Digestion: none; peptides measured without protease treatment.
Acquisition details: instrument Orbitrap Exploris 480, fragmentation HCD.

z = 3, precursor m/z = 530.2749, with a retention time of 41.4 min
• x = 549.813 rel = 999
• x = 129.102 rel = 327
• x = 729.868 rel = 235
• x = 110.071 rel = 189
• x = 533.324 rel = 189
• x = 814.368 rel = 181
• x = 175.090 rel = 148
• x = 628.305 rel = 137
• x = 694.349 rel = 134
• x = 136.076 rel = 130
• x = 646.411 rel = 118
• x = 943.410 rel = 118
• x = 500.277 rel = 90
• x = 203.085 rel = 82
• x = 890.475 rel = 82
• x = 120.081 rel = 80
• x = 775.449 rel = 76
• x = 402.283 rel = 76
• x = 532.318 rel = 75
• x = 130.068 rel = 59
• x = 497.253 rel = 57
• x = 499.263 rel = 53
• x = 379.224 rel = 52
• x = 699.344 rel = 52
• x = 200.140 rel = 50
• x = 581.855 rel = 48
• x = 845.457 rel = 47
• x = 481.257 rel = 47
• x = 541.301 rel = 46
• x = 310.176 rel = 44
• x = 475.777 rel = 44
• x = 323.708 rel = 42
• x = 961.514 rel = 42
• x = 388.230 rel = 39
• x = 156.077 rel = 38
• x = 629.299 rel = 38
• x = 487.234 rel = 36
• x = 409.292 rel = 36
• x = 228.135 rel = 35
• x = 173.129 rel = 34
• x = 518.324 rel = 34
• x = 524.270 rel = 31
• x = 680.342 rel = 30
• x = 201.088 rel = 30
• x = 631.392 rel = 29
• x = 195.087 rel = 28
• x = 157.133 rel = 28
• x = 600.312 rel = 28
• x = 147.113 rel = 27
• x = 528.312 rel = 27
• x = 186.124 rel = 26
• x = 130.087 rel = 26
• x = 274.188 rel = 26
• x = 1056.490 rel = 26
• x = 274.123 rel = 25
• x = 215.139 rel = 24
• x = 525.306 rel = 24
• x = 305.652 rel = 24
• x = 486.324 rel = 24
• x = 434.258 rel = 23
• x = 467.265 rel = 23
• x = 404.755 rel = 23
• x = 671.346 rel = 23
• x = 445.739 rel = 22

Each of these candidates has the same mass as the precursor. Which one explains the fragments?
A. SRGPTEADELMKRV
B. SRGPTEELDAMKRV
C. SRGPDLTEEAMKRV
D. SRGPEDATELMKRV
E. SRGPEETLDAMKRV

Answer: A, SRGPTEADELMKRV. Totals of matched b and y ions: 17 for A, 8 for B, 4 for C, 10 for D and 5 for E.

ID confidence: 99%
Peaks accounted for: 274.188: y2; 305.652: b6-H2O^2; 323.708: y5^2; 379.224: y6-H2O^2; 388.230: y6^2; 402.283: y3; 445.739: y7^2; 481.257: y8^2; 499.263: b5; 524.270: parent-H2O^3; 533.324: y4; 600.312: a6; 628.305: b6; 646.411: y5; 671.346: a7; 699.344: b7; 775.449: y6; 814.368: b8; 890.475: y7; 943.410: b9; 961.514: y8; 1056.490: b10